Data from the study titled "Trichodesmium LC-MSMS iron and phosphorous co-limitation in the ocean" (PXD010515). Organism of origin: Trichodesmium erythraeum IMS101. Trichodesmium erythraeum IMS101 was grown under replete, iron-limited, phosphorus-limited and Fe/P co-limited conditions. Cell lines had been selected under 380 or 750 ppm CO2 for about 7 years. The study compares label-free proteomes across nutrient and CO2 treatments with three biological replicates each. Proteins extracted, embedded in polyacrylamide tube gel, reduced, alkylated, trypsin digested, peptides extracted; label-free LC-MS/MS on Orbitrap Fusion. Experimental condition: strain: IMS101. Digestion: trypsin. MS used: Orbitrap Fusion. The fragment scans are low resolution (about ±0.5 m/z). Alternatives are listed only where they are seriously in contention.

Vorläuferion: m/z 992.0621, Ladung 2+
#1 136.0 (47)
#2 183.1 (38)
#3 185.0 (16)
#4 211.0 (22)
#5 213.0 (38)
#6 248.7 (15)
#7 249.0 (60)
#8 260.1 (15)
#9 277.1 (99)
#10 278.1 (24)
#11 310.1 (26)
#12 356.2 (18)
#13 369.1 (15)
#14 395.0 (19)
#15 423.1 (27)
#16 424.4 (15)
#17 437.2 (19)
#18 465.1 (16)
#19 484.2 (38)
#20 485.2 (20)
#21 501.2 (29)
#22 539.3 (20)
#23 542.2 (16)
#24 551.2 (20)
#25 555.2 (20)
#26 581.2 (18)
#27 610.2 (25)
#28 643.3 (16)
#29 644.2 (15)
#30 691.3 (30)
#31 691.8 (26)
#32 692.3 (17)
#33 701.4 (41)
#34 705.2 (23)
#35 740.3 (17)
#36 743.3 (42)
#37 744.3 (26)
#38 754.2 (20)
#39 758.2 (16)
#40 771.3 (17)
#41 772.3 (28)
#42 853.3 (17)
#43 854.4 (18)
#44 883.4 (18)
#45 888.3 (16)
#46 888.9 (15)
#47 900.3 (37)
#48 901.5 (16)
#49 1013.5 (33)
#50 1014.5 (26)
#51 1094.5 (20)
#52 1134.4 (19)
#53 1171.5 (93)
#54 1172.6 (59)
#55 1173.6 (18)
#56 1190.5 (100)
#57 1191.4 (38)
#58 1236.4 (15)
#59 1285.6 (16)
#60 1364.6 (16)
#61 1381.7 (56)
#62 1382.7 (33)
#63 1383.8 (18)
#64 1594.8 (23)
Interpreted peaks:
mz,ion
249.0,a2
260.1,y2
277.1,b2
356.2,y3-NH3
484.2,y4-NH3
501.2,y4
643.3,y12^2+
691.3,y13^2+
701.4,y6
754.2,y7-H2O
772.3,y7
883.4,y8-NH3
900.3,y8
901.5,y8 13C
1013.5,y9
1014.5,y9 13C
1171.5,y11
1172.6,y11 13C
1381.7,y13
1382.7,y13 13C
Top candidate: YLLPDPIGTLQAAEQLIK
Estimated confidence: high, 99%
Lower-ranked matches: none
Mods: none | Protein: Thiazole synthase (thiG, Q112X4) | Location: 125-142 | Measured neutral mass: 1982.110 Da | Order not shown by the fragments: Y1-L2, L3-D5, G8-T9, A13-E14, Q15-L16, I17-K18